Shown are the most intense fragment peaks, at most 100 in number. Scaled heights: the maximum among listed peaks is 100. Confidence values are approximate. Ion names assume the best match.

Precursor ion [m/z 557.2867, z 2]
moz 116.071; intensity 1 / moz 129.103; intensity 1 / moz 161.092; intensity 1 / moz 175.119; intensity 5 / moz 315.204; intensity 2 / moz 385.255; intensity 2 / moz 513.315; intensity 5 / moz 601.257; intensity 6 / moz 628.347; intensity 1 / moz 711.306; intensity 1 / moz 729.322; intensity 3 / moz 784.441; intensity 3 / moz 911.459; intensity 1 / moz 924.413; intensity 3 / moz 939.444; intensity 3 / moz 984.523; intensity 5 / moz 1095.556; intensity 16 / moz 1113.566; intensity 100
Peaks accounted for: y1 = 175.119, y3 = 385.255, y4 = 513.315, y5 = 628.347, y6 = 784.441, y8 = 984.523, b5 = 601.257, b6 = 729.322, b8 = 939.444, b6-H2O = 711.306, a8 = 911.459, precursor = 1113.566
What it could be:
- EAERDQPLR - high
Modified residues: none
Monoisotopic mass: 1112.5574 Da
Explained intensity: 85%
Organism: Homo sapiens
Measured neutral mass: 1112.559 Da

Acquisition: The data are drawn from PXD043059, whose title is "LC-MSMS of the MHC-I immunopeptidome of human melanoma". The sample under study is from Homo sapiens. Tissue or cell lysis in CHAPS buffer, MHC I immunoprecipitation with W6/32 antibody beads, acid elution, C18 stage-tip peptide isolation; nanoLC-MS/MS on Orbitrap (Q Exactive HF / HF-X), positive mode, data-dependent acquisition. Sample conditions: extract: MHC class I immunoprecipitated peptides. Measurement was carried out with no protease digestion.